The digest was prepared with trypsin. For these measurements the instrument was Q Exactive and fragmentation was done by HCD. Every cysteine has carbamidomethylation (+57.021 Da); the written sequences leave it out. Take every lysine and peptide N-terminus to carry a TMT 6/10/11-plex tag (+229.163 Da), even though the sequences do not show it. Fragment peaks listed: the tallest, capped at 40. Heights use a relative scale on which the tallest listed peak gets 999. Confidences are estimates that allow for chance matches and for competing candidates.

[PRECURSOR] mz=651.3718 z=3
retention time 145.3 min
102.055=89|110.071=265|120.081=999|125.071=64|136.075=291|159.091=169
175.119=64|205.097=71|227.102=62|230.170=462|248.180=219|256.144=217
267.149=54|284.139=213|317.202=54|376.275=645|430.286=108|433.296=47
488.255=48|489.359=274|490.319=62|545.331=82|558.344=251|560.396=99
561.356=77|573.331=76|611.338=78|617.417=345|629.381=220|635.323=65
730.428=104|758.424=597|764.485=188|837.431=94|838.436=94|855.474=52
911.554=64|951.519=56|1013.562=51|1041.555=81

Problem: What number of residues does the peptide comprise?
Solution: It has 13 residues.

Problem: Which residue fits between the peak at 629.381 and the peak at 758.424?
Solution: The gap comes to 129.043. The residue that fits is glutamate (E), residue mass 129.043.

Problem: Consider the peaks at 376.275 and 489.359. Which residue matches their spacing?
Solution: Peak-to-peak difference 113.084; matches leucine or isoleucine (L/I), residue mass 113.084.

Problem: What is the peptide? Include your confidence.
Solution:
- SLQAEPWFFGAIK 99%

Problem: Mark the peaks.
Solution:
- immonium E, 102.055
- immonium F, 120.081
- immonium W, 159.091
- internal-FG, 205.097
- internal-EP, 227.102
- whole tag, 230.170
- internal-PW-CO, 256.144
- internal-PW, 284.139
- b1, 317.202
- y1, 376.275
- b2, 430.286
- y2, 489.359
- b3, 558.344
- y3, 560.396
- y4, 617.417
- b4, 629.381
- a5, 730.428
- b5, 758.424
- y5, 764.485
- b6, 855.474
- y6, 911.554
- a7, 1013.562
- b7, 1041.555

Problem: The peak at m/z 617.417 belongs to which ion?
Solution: m/z 617.417: y4, the last 4 residues (GAIK), charge 1+.

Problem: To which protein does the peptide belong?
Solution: Tyrosine-protein kinase FRK (Frk, Q922K9), residues 117 to 129; it is shared, with other genes numbering 1.

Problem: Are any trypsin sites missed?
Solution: None.